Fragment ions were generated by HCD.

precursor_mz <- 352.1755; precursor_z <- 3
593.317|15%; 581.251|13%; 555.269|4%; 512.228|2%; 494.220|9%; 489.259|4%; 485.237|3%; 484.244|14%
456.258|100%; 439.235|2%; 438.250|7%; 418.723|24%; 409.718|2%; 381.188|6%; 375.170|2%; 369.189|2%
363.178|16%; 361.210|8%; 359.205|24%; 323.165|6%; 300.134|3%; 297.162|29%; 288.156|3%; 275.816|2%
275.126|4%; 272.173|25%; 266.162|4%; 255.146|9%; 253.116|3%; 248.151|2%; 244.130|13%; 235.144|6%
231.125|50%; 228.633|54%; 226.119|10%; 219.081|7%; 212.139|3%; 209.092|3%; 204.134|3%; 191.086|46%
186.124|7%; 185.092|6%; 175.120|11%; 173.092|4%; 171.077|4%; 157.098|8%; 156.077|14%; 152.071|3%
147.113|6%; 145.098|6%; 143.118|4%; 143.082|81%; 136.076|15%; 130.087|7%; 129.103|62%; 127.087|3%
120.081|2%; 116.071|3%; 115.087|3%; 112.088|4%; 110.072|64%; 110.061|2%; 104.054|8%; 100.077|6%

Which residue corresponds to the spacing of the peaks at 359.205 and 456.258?
The spacing of 97.053 matches proline (P), whose residue mass is 97.053.

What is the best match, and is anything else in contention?
SMDKHPSPR, 99%

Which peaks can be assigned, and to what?
175.120 is y1, 272.173 is y2, 359.205 is y3, 456.258 is y4, 228.633 is y4 2+, 593.317 is y5, 297.162 is y5 2+, 361.210 is y6 2+, 418.723 is y7 2+, 484.244 is y8 2+, 323.165 is y8 3+, 219.081 is b2, 300.134 is b5 2+, 255.146 is y2-NH3, 438.250 is y4-H2O, 439.235 is y4-NH3, 288.156 is y5-H2O 2+, 409.718 is y7-H2O 2+, 581.251 is b5-H2O, 191.086 is a2, 157.098 is internal-PS-CO, 185.092 is internal-PS, 244.130 is internal-DK, 266.162 is internal-KH, 375.170 is internal-MDK, 381.188 is internal-DKH, 512.228 is internal-MDKH, 104.054 is M immonium, 110.072 is H immonium, 112.088 is R-NH3 immonium